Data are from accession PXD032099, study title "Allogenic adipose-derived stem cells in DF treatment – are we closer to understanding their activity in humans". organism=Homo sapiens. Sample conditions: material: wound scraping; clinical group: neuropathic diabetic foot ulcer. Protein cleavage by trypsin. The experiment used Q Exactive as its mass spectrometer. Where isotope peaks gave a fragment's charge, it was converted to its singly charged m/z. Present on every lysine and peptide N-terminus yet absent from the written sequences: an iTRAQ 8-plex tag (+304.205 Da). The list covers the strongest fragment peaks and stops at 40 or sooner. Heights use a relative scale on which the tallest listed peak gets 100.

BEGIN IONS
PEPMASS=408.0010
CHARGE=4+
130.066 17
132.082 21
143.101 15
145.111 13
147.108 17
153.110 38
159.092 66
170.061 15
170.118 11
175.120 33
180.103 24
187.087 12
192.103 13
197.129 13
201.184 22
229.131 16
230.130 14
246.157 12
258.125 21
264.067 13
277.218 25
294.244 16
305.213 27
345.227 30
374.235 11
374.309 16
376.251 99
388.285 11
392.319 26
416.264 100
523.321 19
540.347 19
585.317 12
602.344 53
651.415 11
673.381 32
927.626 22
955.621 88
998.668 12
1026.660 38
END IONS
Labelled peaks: 175.120 [y_1 +R], 246.157 [y_2 +A], 345.227 [y_3 +V], 416.264 [y_4 +A], 602.344 [y_5 +W], 673.381 [y_6 +A], 376.251 [b_1 +A], 523.321 [b_2 +F], 955.621 [b_3 +K], 1026.660 [b_4 +A], 229.131 [y_2-NH3], 585.317 [y_5-NH3], 927.626 [a_3], 998.668 [a_4], 230.130 [internal AW-CO], 258.125 [internal AW], 651.415 [internal FKA], 159.092 [W immonium], 305.213 [cleaved tag]
Putative peptide: AFKAWAVAR isolated at M+1 (0.99)
PTMs: only the fixed ones
Calculated monoisotopic mass: 1626.9820 Da
Bonds covered: 8 of 8
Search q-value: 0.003
Protein match: Albumin (ALB, P02768)
Observed mass: 1627.975 Da (M+1 peak)